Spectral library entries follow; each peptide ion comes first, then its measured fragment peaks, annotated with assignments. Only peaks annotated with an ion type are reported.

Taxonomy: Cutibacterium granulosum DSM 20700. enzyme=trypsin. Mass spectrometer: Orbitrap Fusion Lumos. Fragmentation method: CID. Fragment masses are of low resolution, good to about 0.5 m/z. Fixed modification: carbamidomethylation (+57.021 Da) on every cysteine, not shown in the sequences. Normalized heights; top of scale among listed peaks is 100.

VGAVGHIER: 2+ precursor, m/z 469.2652
157.01	9 (b2)
175.09	8 (y1)
228.12	33 (b3)
299.25	33 (a4)
304.25	11 (y2)
306.15	3 (y5++)
327.19	14 (b4)
355.91	23 (y6++)
384.23	4 (b5)
391.35	21 (y7++)
417.29	16 (y3)
419.88	40 (y8++)
460.49	15 (precursor-H2O++)
493.29	3 (a6)
521.36	9 (b6)
522.35	3 (b6 13C)
554.34	25 (y4)
555.42	5 (y4 13C)
611.34	100 (y5)
612.34	26 (y5 13C)
634.31	5 (b7)
635.27	2 (b7 13C)
710.41	15 (y6)
711.40	6 (y6 13C)
763.44	10 (b8)
781.46	5 (y7)
838.61	5 (y8)
839.48	2 (y8 13C)
Estimated probability: 0.99

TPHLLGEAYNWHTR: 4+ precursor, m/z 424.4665
281.79	25 (b5++)
378.79	12 (y9+++)
410.72	48 (b8++)
416.48	13 (y10+++)
431.19	14 (b4-H2O)
438.74	20 (y6++)
449.27	33 (b4)
474.42	78 (y7++)
532.14	22 (y13+++)
538.89	21 (y8++)
549.13	12 (b10++)
562.24	14 (b5)
567.39	100 (y9++)
Estimated probability: 0.99